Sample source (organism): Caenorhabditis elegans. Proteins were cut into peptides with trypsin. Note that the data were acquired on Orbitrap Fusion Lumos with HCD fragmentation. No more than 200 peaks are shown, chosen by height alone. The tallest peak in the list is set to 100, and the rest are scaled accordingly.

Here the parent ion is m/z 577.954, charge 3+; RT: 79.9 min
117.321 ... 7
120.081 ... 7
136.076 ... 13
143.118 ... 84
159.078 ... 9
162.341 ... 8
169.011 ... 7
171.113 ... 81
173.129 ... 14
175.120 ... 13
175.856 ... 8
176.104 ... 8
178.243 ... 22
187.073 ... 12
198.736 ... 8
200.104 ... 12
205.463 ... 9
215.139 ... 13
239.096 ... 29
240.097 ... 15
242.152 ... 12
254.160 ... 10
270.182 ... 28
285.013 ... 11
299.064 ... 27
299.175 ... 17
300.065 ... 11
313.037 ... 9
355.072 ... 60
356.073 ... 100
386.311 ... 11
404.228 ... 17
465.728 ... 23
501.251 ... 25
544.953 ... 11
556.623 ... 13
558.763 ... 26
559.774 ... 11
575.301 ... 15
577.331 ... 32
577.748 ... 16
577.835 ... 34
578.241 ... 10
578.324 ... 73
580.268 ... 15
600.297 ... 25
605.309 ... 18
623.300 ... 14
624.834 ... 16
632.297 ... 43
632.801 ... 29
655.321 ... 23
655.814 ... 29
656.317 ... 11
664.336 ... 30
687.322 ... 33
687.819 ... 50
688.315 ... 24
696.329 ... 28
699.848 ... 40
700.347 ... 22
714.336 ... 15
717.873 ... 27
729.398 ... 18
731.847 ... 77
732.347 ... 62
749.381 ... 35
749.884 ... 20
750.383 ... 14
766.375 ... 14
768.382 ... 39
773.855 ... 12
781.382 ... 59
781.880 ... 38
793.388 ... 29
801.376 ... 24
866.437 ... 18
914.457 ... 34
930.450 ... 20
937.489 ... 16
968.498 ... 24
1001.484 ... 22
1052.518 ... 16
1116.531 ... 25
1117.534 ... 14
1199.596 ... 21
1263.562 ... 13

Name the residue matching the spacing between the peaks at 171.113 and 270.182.
The peaks are 99.069 apart, matching valine (V) with residue mass 99.068.

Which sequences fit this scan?
AVVAQFDAHEM[Oxidation]ITQR
Certainty: 0.99

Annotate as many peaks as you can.
ion	m/z
imm F	120.081
a2	143.118
DA-CO internal	159.078
b2	171.113
y1	175.120
DA internal	187.073
AQ internal	200.104
IT internal	215.139
b3	270.182
VAQ internal	299.175
y3	404.228
y7++	465.728
y8++	501.251
precursor-CH4SO+++	556.623
y9++	558.763
y10-CH4SO++	600.297
y10-H2O++	623.300
y10++	632.297
y10++ iso1	632.801
b12-H2O++	655.814
b12-H2O++ iso1	656.317
y5	664.336
y11-H2O++	687.322
y11-NH3++	687.819
y11-NH3++ iso1	688.315
y11++	696.329
y12-CH4SO++	699.848
y12-CH4SO++ iso1	700.347
b7-NH3	714.336
y12++	731.847
y12++ iso1	732.347
y13-CH4SO++	749.381
y13-CH4SO++ iso1	749.884
y13-CH4SO++ iso2	750.383
y13++	781.382
y13++ iso1	781.880
y6	793.388
precursor++	866.437
y7	930.450
y8-CH4SO	937.489
y8	1001.484
y9-CH4SO	1052.518
y9	1116.531
y9 iso1	1117.534
y10	1263.562

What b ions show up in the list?
b2 and b3.

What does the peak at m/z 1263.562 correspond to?
The peak at m/z 1263.562 is assigned to y10, which represents the last 10 residues (FDAHEMITQR), charge 1+.

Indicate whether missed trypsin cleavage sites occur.
It has none.